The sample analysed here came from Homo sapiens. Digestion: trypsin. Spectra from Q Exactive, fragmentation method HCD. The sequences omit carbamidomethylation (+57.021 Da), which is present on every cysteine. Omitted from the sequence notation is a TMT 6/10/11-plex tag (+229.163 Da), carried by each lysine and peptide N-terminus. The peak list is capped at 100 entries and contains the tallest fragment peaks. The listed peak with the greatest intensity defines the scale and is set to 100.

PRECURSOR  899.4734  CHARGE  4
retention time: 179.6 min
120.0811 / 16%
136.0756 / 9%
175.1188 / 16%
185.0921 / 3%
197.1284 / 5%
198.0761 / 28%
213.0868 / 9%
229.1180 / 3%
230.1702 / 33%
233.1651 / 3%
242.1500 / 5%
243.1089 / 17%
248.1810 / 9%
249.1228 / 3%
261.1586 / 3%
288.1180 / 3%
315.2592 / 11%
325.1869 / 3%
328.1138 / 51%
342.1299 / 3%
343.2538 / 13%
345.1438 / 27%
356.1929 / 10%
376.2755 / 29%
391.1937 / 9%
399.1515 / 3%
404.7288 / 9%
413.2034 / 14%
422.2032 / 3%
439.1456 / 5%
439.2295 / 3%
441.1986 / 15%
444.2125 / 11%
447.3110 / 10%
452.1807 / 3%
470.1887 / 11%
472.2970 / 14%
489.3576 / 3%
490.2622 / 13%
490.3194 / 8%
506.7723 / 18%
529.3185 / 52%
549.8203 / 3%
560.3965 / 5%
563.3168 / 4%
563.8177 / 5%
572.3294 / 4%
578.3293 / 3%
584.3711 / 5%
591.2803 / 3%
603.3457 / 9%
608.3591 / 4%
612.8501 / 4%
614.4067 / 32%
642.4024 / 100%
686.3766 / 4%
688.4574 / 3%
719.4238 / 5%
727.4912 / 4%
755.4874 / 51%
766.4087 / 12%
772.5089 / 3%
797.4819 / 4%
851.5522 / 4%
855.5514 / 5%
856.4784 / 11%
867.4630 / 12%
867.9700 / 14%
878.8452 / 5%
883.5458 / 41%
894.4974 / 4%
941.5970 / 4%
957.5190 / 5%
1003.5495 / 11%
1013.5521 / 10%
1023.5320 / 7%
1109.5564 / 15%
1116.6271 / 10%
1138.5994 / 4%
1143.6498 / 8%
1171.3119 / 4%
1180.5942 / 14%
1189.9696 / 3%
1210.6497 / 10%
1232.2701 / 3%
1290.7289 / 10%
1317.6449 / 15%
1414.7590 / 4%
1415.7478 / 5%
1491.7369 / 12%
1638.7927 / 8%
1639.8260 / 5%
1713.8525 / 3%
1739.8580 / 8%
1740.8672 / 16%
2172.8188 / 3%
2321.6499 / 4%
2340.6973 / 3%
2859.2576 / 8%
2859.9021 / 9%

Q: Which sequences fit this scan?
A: LEGLIQPDDLINQLTFIM(ox)DANQTYLVSER 99%

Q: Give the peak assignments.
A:
* 120.0811 = immonium F
* 136.0756 = immonium Y
* 175.1188 = y1+
* 230.1702 = whole tag
* 315.2592 = a1+
* 328.1138 = internal PDD
* 343.2538 = b1+
* 356.1929 = internal INQ
* 391.1937 = y3+
* 441.1986 = internal PDDL
* 472.2970 = b2+
* 490.2622 = y4+
* 529.3185 = b3+
* 603.3457 = y5+
* 614.4067 = a4+
* 642.4024 = b4+
* 727.4912 = a5+
* 755.4874 = b5+
* 766.4087 = y6+
* 855.5514 = a6+
* 867.4630 = y7+
* 883.5458 = b6+
* 1109.5564 = y9+
* 1180.5942 = y10+
* 1210.6497 = b9+
* 1491.7369 = y13-CH4SO+
* 1739.8580 = y15-CH4SO+
* 1740.8672 = y15-CH4SO+ 13C